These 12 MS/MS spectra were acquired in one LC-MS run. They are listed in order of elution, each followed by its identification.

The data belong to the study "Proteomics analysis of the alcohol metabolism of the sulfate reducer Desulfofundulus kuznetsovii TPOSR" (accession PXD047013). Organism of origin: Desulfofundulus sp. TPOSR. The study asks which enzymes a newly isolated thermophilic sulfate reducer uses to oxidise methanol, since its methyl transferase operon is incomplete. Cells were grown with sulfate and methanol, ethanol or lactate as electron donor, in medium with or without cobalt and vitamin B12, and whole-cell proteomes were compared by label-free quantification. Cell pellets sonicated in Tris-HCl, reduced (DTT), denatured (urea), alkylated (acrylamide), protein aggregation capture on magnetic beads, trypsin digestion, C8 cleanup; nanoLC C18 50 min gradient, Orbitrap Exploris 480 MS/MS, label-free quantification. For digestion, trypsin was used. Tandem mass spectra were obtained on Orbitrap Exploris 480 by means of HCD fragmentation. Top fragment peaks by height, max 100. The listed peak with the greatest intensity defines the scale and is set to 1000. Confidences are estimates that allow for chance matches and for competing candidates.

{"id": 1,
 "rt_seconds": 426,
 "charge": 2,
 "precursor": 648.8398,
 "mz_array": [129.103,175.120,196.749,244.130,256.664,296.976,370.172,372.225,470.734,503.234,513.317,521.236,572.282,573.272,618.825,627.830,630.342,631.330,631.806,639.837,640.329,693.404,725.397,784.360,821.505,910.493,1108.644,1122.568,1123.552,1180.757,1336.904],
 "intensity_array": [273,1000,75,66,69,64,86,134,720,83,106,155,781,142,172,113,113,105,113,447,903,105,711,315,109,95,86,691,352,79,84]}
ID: KIDRPDANPDR [85%]
Calculated mass: 1295.6582 Da | Peptide ends: one end was not made by the enzyme
Fragment assignments: 175.12 y1, 640.33 precursor-NH3²⁺, 572.28 y5, 470.73 y8²⁺, 725.40 b6, 1122.57 b10, 639.84 precursor-H2O²⁺, 784.36 y7, 513.32 b4, 370.17 y3-NH3

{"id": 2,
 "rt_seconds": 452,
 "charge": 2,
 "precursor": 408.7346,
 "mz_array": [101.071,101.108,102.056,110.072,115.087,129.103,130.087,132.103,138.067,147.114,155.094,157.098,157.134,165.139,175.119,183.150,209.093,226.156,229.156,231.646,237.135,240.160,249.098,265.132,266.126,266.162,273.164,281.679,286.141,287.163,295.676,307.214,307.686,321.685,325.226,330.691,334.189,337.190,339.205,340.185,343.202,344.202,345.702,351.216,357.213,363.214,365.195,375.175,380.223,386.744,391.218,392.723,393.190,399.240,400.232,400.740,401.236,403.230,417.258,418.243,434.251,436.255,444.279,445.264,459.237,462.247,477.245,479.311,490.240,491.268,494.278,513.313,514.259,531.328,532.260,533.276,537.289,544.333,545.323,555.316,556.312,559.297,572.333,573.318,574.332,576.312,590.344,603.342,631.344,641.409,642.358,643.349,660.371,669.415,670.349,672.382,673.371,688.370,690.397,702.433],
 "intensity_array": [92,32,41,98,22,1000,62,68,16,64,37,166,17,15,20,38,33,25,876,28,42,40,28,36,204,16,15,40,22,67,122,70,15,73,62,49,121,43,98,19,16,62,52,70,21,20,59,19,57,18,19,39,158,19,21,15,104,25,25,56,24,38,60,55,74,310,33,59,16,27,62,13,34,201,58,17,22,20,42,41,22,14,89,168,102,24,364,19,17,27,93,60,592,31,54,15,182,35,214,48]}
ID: GVELRDK [99%]
Calculated mass: 815.4501 Da | Peptide ends: one end was not made by the enzyme
Fragment assignments: 129.10 a2, 660.37 y5, 531.33 y4, 157.10 b2, 642.36 y5-H2O, 321.69 y5-H2O²⁺, 147.11 y1, 130.09 y1-NH3, 643.35 y5-NH3, 380.22 y6²⁺, 418.24 y3, 670.35 b6, 330.69 y5²⁺, 102.06 Imm-E, 101.11 Imm-K, 286.14 b3, 400.23 y3-H2O, 399.24 ELR internal, 513.31 y4-H2O

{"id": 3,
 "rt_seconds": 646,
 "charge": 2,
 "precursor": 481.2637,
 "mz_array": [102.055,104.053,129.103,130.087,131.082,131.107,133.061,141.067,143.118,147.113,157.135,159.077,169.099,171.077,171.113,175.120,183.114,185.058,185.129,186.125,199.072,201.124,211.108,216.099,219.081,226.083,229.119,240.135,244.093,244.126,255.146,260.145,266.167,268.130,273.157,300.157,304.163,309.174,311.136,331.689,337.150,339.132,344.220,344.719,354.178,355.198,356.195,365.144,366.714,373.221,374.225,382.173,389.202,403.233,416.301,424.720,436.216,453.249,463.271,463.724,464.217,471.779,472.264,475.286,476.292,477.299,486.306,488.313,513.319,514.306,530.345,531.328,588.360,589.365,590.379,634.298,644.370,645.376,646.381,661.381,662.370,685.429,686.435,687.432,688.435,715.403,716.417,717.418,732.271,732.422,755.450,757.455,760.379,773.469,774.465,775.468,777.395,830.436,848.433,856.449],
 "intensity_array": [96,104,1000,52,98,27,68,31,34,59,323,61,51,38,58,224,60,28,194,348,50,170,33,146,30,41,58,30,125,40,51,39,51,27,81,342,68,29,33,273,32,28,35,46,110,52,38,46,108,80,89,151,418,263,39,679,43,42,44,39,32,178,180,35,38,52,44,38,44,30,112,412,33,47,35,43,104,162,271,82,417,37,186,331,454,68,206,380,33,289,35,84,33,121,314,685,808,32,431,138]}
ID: LADMKVER [99%]
Calculated mass: 960.5063 Da | Peptide ends: one end was not made by the enzyme
Fragment assignments: 777.40 y6, 424.72 y7²⁺, 848.43 y7, 389.20 y6²⁺, 662.37 y5, 531.33 y4, 300.16 b3, 157.14 a2, 331.69 y5²⁺, 403.23 y3, 175.12 y1, 185.13 b2, 104.05 Imm-M, 102.06 Imm-E, 304.16 y2, 266.17 y4²⁺, 513.32 y4-H2O, 514.31 y4-NH3

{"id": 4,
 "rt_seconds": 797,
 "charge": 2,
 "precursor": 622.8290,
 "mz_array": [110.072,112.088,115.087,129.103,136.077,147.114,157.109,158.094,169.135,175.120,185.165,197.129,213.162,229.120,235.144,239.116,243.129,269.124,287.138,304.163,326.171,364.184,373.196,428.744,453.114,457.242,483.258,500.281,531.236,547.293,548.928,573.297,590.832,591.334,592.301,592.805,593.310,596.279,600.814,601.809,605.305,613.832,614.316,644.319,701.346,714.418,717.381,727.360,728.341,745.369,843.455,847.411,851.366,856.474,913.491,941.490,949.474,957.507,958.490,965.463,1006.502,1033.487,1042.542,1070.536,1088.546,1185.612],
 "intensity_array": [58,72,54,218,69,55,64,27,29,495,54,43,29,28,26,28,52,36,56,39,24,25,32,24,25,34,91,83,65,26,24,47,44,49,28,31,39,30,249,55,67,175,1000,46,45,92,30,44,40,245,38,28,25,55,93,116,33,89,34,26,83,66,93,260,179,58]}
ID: RMNELTPVER [99%]
Calculated mass: 1243.6343 Da | Peptide ends: one end was not made by the enzyme
Fragment assignments: 614.32 precursor-NH3²⁺, 175.12 y1, 1070.54 b9, 745.37 b6, 1088.55 y9, 941.49 b8, 1042.54 a9, 913.49 a8, 714.42 y6, 483.26 y4-NH3, 957.51 y8, 500.28 y4, 112.09 Imm-R-NH3, 531.24 b4, 157.11 y1-H2O, 287.14 y2-NH3, 644.32 b5, 727.36 b6-H2O, 197.13 PV internal, 728.34 b6-NH3, 304.16 y2, 843.46 y7, 169.14 PV-CO internal, 229.12 VE internal, 158.09 y1-NH3, 364.18 b6-H2O²⁺, 326.17 PVE internal

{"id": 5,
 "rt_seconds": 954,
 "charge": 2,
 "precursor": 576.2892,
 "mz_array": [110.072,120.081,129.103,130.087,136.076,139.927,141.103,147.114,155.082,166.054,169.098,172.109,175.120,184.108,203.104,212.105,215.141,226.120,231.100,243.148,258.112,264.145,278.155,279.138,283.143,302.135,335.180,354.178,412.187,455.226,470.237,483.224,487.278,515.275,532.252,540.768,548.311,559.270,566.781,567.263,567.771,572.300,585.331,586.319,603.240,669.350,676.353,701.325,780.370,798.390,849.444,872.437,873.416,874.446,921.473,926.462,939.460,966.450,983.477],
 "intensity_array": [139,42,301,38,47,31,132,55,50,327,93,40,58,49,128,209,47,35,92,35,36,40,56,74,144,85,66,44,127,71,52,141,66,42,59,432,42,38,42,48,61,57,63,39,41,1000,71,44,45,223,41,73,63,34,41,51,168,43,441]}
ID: APGQEPGPGWR [99%]
Calculated mass: 1150.5520 Da | Peptide ends: one end was not made by the enzyme
Fragment assignments: 669.35 y6, 983.48 y9, 540.77 y10²⁺, 798.39 y7, 212.11 GPG internal, 283.14 PGQ internal, 483.22 b5, 141.10 a2, 412.19 PGQE internal, 169.10 b2, 455.23 a5, 335.18 y6²⁺, 567.77 precursor-NH3²⁺, 532.25 y10-NH3²⁺, 175.12 y1, 572.30 y5, 926.46 y8, 155.08 PG internal, 354.18 b4, 966.45 y9-NH3, 515.28 y4, 258.11 QE internal, 226.12 b3

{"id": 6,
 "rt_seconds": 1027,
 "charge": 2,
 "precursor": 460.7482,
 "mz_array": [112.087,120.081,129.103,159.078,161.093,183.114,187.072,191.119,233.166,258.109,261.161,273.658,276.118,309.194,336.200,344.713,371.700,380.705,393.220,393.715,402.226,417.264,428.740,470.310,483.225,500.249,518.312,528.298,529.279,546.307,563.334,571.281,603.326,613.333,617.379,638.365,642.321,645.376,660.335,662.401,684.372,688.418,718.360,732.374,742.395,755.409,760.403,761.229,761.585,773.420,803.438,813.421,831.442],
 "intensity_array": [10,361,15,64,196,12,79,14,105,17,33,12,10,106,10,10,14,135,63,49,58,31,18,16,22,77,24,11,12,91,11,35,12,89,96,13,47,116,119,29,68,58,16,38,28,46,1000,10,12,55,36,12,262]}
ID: FLREVDAA [99%]
Calculated mass: 919.4763 Da | Peptide ends: one end was not made by the enzyme
Fragment assignments: 760.40 b6, 120.08 Imm-F, 831.44 b7, 161.09 y2, 380.71 b6²⁺, 660.34 y6, 645.38 b5, 233.17 a2, 617.38 a5, 546.31 b4, 187.07 DA internal, 500.25 REVD internal, 159.08 DA-CO internal, 773.42 y7, 642.32 y6-H2O, 755.41 y7-H2O, 261.16 b2, 417.26 b3, 742.40 b6-H2O, 518.31 a4, 258.11 y3-H2O, 371.70 b6-H2O²⁺, 529.28 b4-NH3, 273.66 b4²⁺, 528.30 b4-H2O, 276.12 y3, 112.09 Imm-R-NH3

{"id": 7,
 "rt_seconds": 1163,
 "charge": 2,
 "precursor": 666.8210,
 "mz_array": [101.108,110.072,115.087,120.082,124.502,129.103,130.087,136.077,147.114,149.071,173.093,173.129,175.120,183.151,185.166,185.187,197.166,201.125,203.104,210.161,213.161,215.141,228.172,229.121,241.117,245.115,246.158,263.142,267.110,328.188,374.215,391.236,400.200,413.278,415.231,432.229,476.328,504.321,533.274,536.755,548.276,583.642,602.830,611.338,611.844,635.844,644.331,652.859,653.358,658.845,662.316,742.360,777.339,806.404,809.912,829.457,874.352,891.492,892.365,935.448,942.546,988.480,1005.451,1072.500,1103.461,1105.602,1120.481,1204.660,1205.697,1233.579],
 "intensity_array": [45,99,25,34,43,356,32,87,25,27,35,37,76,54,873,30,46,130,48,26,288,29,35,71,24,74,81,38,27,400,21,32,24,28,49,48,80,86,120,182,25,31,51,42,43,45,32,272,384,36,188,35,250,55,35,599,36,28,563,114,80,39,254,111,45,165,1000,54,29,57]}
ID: VIDIDDETGEAR [99%]
Calculated mass: 1331.6205 Da | Peptide ends: one end was not made by the enzyme
Fragment assignments: 1120.48 y10, 185.17 a2, 892.37 y8, 328.19 b3, 213.16 b2, 1005.45 y9, 777.34 y7, 662.32 y6, 201.13 ID-CO internal, 533.27 y5, 246.16 y2, 175.12 y1, 229.12 ID internal, 1233.58 y11, 432.23 y4, 1103.46 y10-NH3, 874.35 y8-H2O

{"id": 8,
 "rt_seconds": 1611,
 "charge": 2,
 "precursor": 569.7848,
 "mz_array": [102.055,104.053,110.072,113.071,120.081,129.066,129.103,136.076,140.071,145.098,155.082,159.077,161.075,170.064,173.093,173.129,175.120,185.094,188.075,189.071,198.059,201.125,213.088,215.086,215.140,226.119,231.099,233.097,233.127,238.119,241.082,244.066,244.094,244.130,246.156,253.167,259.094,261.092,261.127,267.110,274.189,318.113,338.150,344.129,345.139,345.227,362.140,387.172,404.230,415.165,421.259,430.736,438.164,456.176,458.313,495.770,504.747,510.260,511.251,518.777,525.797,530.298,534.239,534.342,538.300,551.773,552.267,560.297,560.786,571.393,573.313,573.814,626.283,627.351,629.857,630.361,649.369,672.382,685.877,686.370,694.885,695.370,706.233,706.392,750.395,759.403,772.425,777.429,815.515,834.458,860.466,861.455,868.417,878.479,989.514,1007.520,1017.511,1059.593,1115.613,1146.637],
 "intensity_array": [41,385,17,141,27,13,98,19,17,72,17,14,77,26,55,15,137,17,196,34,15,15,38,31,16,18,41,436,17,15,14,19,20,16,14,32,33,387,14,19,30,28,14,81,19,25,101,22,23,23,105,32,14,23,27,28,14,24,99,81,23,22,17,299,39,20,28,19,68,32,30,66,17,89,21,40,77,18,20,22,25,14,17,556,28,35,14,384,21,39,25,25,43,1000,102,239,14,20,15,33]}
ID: METAGDIFVR [99%]
Calculated mass: 1137.5488 Da | Peptide ends: one end was not made by the enzyme
Fragment assignments: 878.48 y8, 706.39 y6, 233.10 a2, 261.09 b2, 104.05 Imm-M, 777.43 y7, 534.34 y4, 1007.52 y9, 175.12 y1, 421.26 y3, 989.51 y9-H2O, 362.14 b3, 344.13 b3-H2O, 649.37 y5, 145.10 TA-CO internal, 173.09 TA internal, 231.10 ET internal, 102.06 Imm-E, 213.09 ET-H2O internal, 430.74 y8-H2O²⁺, 274.19 y2, 120.08 Imm-F, 861.46 y8-NH3, 860.47 y8-H2O, 404.23 y3-NH3, 415.17 b4-H2O, 244.09 AGD internal, 345.14 TAGD internal, 155.08 TA-H2O internal, 129.07 AG internal

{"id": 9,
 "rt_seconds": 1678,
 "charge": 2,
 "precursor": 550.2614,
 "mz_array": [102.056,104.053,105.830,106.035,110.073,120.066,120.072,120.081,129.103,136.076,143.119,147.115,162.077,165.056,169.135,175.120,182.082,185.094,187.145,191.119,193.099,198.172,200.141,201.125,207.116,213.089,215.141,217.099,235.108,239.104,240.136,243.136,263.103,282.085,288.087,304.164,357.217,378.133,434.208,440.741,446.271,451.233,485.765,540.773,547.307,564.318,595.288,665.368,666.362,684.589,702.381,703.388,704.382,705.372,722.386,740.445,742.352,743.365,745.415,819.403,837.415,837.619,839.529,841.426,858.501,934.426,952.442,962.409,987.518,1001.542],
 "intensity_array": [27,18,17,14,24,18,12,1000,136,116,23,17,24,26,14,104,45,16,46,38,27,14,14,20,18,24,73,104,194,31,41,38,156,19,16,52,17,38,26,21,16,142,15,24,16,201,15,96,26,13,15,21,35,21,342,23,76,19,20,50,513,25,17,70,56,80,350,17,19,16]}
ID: FDDGTLFER [99%]
Calculated mass: 1098.4982 Da | Peptide ends: one end was not made by the enzyme
Fragment assignments: 120.08 Imm-F, 837.42 y7, 952.44 y8, 722.39 y6, 564.32 y4, 235.11 a2, 263.10 b2, 451.23 y3, 175.12 y1, 665.37 y5, 934.43 y8-H2O, 215.14 TL internal, 304.16 y2, 819.40 y7-H2O, 187.15 TL-CO internal, 378.13 b3, 704.38 y6-H2O, 102.06 Imm-E, 434.21 y3-NH3

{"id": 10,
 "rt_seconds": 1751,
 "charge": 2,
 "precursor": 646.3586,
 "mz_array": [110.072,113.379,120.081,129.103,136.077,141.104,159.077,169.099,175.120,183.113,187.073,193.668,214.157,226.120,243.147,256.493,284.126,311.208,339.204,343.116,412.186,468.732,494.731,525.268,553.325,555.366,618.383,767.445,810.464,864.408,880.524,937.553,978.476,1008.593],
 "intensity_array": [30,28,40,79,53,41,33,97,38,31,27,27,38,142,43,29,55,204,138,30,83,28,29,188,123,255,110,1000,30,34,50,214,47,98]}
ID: ADPAGLPDLPAVR [99%]
Calculated mass: 1290.6932 Da | Peptide ends: one end was not made by the enzyme
Fragment assignments: 767.45 y7, 555.37 y5, 937.55 y9, 525.27 b6, 226.12 PAG internal, 339.20 PAGL internal, 553.33 y11²⁺, 1008.59 y10, 169.10 PA internal, 412.19 b5, 284.13 b3, 880.52 y8, 141.10 PA-CO internal, 175.12 y1, 159.08 a2, 187.07 b2

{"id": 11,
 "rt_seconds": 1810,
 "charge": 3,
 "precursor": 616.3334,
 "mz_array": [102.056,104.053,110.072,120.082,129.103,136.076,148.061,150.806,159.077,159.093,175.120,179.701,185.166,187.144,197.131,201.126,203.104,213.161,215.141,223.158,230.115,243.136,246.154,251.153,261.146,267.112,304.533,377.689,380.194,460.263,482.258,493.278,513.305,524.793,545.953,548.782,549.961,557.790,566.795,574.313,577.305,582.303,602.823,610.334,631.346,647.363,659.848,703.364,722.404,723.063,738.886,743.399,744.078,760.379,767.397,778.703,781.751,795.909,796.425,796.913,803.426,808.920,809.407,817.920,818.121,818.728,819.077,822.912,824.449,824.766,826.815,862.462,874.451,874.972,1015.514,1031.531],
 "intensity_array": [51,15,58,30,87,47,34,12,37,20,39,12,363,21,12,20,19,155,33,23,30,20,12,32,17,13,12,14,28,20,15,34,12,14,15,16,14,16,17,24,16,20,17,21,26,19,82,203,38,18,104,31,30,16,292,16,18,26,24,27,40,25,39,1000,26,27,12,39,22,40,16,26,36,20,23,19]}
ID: VITGASGNVEEVARAFAR [99%]
Calculated mass: 1845.9697 Da | Peptide ends: one end was not made by the enzyme
Fragment assignments: 817.92 y16²⁺, 185.17 a2, 767.40 y15²⁺, 703.36 y13²⁺, 213.16 b2, 738.89 y14²⁺, 659.85 y12²⁺, 102.06 Imm-E, 175.12 y1, 809.41 y16-NH3²⁺, 159.08 TG internal, 874.45 y17²⁺, 215.14 IT internal, 230.12 TGA internal, 120.08 Imm-F, 631.35 y11²⁺, 808.92 y16-H2O²⁺, 574.31 y10²⁺, 610.33 precursor-H2O³⁺, 187.14 IT-CO internal, 460.26 y8²⁺, 1031.53 y9-NH3, 524.79 y9²⁺, 197.13 IT-H2O internal, 246.15 y2

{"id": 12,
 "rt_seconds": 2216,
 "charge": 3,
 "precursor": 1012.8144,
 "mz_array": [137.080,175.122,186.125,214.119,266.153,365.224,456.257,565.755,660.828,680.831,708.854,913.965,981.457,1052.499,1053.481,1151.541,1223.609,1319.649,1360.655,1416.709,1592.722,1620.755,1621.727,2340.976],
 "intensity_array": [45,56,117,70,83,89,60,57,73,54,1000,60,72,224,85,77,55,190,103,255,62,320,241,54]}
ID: NVLEVGRYNADEMEPPAVAGDNMEFLR [90%]
Calculated mass: 3035.4117 Da | Peptide ends: one end was not made by the enzyme
Fragment assignments: 708.85 y13²⁺, 1620.76 b14, 1416.71 y13, 1052.50 y9, 1319.65 y12, 186.13 a2, 1360.66 b12, 365.22 PPAV internal, 1053.48 y19²⁺, 266.15 PPA internal, 1151.54 y10, 981.46 y8, 214.12 b2, 456.26 b4, 175.12 y1, 680.83 b12²⁺